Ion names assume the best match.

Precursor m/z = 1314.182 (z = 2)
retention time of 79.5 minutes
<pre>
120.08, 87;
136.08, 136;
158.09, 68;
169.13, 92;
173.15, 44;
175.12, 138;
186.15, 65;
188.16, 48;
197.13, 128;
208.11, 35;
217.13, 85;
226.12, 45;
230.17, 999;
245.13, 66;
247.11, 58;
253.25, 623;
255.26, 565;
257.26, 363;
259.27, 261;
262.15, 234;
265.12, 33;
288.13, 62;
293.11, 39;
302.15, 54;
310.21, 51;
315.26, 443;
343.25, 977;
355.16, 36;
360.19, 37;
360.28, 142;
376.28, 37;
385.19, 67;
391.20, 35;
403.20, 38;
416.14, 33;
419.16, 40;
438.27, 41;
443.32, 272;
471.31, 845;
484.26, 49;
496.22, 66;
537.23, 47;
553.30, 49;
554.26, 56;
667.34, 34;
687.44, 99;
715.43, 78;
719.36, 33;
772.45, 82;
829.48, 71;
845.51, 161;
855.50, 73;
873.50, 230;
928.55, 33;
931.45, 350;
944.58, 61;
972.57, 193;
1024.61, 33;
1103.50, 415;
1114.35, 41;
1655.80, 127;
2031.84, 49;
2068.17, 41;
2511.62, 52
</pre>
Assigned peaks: 175.12: y(1)+ +R, 262.15: y(2)+ +S, 391.20: y(3)+ +E, 554.26: y(4)+ +Y, 667.34: y(5)+ +L, 931.45: y(7)+ +YT, 1103.50: y(9)+ +GD, 1655.80: y(14)+, 343.25: b(1)+ +(tmt)-L, 471.31: b(2)+ +Q, 715.43: b(4)+ +PF, 772.45: b(5)+ +G, 873.50: b(6)+ +T, 972.57: b(7)+ +V, 158.09: y(1)-NH3+, 245.13: y(2)-NH3+, 537.23: y(4)-NH3+, 855.50: b(6)-H2O+, 315.26: a(1)+, 443.32: a(2)+, 687.44: a(4)+, 845.51: a(6)+, 944.58: a(7)+, 169.13: int(VP-CO), 197.13: int(VP), 226.12: int(QP), 247.11: int(YT-H2O), 265.12: int(YT), 293.11: int(YE), 302.15: int(PFG), 310.21: int(PVI), 403.20: int(PFGT), 416.14: int(QDGD), 438.27: int(PVIQ), 553.30: int(PVIQD), 120.08: F immonium, 136.08: Y immonium, 230.17: whole tag
Top hit: (tmt)-LQPFGTVPVIQDGDYTLYESR (almost certain, 99%)
Mods: a TMT 6/10/11-plex tag on the N-terminus
Chemical formula: C117[13C]4H184N27[15N]O37
Bonds covered: 13 of 20
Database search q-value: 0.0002
Species: Pisum sativum
Measured neutral mass: 2626.349 Da
Order taken from the database: P3-F4, P8-D12, G13-D14, Y15-T16

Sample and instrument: The sample was sourced from Lathyrus oleraceus subsp. oleraceus. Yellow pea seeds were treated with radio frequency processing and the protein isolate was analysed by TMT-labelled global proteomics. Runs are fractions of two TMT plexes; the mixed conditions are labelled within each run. The sample: material: seed protein isolate. Enzyme used for proteolysis: trypsin. Mass spectrometer: Q Exactive.